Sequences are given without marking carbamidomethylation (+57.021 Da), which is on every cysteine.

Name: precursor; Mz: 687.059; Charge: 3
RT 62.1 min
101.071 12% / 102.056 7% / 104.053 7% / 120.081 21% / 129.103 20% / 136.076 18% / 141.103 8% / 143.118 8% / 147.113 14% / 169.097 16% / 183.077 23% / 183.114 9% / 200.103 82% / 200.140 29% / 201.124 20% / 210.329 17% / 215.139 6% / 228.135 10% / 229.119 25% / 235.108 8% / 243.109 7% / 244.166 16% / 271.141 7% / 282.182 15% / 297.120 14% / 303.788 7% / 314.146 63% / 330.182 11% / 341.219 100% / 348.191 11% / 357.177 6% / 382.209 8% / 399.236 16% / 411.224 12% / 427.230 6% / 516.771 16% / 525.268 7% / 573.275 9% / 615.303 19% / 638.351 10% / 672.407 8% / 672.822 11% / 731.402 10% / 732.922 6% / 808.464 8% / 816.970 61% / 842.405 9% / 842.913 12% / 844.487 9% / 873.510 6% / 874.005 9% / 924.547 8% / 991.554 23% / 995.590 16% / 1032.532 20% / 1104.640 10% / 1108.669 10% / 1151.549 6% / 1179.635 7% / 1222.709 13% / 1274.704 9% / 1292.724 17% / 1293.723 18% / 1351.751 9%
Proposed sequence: AQNIPALENLANLDKLPPK
Certainty: almost certain, 99%
Modifications: none
Matched intensity: 66%
Bond coverage: 12 of 18
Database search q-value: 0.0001
Neutral mass: 2058.155 Da
Order not fixed by the main ion series: A1-Q2, P5-A6, N12-L16
Explained peaks: [(101.071, "Imm-Q"), (102.056, "Imm-E"), (129.103, "y1-H2O"), (141.103, "PA-CO internal"), (147.113, "y1"), (169.097, "PA internal"), (183.077, "b2-NH3"), (200.103, "b2"), (200.140, "NI-CO internal"), (201.124, "LD-CO internal"), (228.135, "NI internal"), (229.119, "LD internal"), (243.109, "QN internal"), (244.166, "y2"), (282.182, "IPA internal"), (297.120, "b3-NH3"), (314.146, "b3"), (341.219, "y3"), (357.177, "LEN internal"), (399.236, "a4"), (411.224, "PALE internal"), (427.230, "b4"), (525.268, "PALEN internal"), (638.351, "PALENL internal"), (732.922, "y13^2"), (808.464, "y15-NH3^2"), (816.970, "y15^2"), (873.510, "y16^2"), (874.005, "y16^2 isotope"), (924.547, "y8"), (995.590, "y9"), (1108.669, "y10"), (1222.709, "y11"), (1351.751, "y12")]

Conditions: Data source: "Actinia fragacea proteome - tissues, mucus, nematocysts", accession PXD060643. Sample from Actinia fragacea. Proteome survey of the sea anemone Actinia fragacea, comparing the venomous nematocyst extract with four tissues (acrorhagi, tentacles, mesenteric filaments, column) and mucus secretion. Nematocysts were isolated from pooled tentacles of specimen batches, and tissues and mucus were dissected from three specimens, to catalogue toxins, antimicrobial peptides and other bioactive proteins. Recorded for this sample: extract: SDT buffer protein extract, trypsin digest. Digestion protease: trypsin. Data were collected with HCD fragmentation on Q Exactive HF.